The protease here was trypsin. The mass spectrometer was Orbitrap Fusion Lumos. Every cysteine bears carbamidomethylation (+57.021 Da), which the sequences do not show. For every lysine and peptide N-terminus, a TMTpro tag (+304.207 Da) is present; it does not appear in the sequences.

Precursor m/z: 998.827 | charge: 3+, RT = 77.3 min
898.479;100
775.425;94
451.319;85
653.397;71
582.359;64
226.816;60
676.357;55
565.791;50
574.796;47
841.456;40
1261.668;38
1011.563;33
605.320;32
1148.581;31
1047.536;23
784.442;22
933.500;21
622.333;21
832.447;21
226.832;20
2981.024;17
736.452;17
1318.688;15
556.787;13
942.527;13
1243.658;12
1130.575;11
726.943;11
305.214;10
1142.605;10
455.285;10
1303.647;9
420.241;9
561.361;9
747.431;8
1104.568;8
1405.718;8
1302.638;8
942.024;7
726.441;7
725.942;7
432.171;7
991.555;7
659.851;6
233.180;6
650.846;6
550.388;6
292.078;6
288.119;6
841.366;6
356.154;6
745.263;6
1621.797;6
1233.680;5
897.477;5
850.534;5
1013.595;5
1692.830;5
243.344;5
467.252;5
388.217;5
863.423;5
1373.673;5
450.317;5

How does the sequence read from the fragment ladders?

The precursor has m/z 998.827 and charge 3+, which gives a neutral mass of 2993.459 Da.

The y-ion series, read from the C-terminus, with a start of 19.018 (water plus a proton):
y1 451.319: +432.301 = K(+304.21)
y2 582.359: +131.040 = M
y3 653.397: +71.038 = A
y4 784.442: +131.045 = M
y5 841.456: +57.014 = G
y6 898.479: +57.023 = G
y7 1011.563: +113.084 = L/I
y8 1142.605: +131.042 = M
y9 1302.638: +160.033 = C(+57.02)
y10 1373.673: +71.035 = A
From the last y ion up to MH+: 1620.79 = a gap (residues unknown)

b series, read from the N-terminus, starting from a proton (1.007):
b1 420.241: +419.234 = a mass that would fit D, after taking off the terminal +304.21
b3 605.320: +185.079 = possibly A + N, or G + Q
b4 676.357: +71.037 = A
b5 775.425: +99.068 = V
b6 832.447: +57.022 = G
b7 933.500: +101.053 = T
b8 1047.536: +114.036 = N
b9 1148.581: +101.045 = T
b10 1261.668: +113.087 = L/I
b11 1318.688: +57.020 = G
b12 1405.718: +87.030 = S
b14 1621.797: +216.079 = possibly D + T, or E + S
b15 1692.830: +71.033 = A

Putting the steps together: [419.234 Da][185.079 Da]AVGTNTLGS[216.079 Da]ACMLGGMAMK. This is not a full sequence. L is written for L/I.

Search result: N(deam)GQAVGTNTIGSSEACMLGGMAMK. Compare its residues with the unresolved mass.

419.234: (tmtpro)-N(deam), 419.234 by calculation
185.079: GQ, 185.080 by calculation
216.079: SE, 216.075 by calculation
Its calculated mass is 2993.458 Da, and the precursor gives 2993.459.

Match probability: 0.98
Explained peaks:
- int. SEA, 288.119
- int. CM, 292.078
- cleaved tag, 305.214
- b1, 420.241
- y1, 451.319
- y2, 582.359
- b3, 605.320
- y3, 653.397
- b4, 676.357
- a5, 747.431
- b5, 775.425
- y4, 784.442
- b6, 832.447
- y5, 841.456
- y6, 898.479
- b7, 933.500
- y7, 1011.563
- b8, 1047.536
- b9-H2O, 1130.575
- y8, 1142.605
- b9, 1148.581
- a10, 1233.680
- b10-H2O, 1243.658
- b10, 1261.668
- y9, 1302.638
- y9 isotope, 1303.647
- b11, 1318.688
- y10, 1373.673
- b12, 1405.718
- b14, 1621.797
- b15, 1692.830